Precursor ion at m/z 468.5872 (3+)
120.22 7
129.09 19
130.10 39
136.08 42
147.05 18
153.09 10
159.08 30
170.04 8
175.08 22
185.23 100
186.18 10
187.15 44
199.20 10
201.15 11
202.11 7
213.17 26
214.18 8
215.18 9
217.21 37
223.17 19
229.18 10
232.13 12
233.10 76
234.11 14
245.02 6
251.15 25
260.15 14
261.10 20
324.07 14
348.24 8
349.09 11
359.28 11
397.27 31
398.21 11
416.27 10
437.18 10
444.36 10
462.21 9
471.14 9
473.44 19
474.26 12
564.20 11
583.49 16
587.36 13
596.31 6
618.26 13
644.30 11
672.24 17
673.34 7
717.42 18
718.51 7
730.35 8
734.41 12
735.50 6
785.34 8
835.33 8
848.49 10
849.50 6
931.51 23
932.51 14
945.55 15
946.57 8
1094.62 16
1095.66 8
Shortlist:
- VLPYSNFWHIK [0.99]
Modifications: none | Matched intensity: 42% | Bonds covered: 8 of 10 | Source protein: AP endonuclease, family protein 2 (MSMEG_6790, A0R760) | Protein positions: 224-234
Fragment ions:
120.22 7 imm F
129.09 19 y1-H2O
130.10 39 y1-NH3
136.08 42 imm Y
147.05 18 y1
153.09 10 ?
159.08 30 imm W
170.04 8 ?
175.08 22 ?
185.23 100 a2
186.18 10 ?
187.15 44 ?
199.20 10 y3 2+
201.15 11 ?
202.11 7 ?
213.17 26 b2
214.18 8 ?
215.18 9 ?
217.21 37 ?
223.17 19 ?
229.18 10 ?
232.13 12 ?
233.10 76 ?
234.11 14 ?
245.02 6 ?
251.15 25 ?
260.15 14 y2
261.10 20 ?
324.07 14 ?
348.24 8 ?
349.09 11 ?
359.28 11 ?
397.27 31 y3
398.21 11 y3 isotope
416.27 10 ?
437.18 10 ?
444.36 10 ?
462.21 9 ?
471.14 9 ?
473.44 19 b4
474.26 12 ?
564.20 11 ?
583.49 16 y4
587.36 13 ?
596.31 6 y9 2+
618.26 13 ?
644.30 11 ?
672.24 17 ?
673.34 7 ?
717.42 18 ?
718.51 7 ?
730.35 8 y5
734.41 12 ?
735.50 6 ?
785.34 8 ?
835.33 8 ?
848.49 10 ?
849.50 6 ?
931.51 23 y7
932.51 14 y7 isotope
945.55 15 ?
946.57 8 ?
1094.62 16 y8
1095.66 8 y8 isotope

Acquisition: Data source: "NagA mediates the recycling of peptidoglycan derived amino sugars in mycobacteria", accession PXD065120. The sample was prepared from Mycolicibacterium smegmatis. Recorded for this sample: material: whole cells; medium: Middlebrook 7H9; time: mid-exponential phase (OD600 0.8); genotype: nagA deletion mutant. Peptides were generated by digestion with trypsin. These spectra were measured on Orbitrap Fusion. The fragment scans are low resolution (about ±0.5 m/z).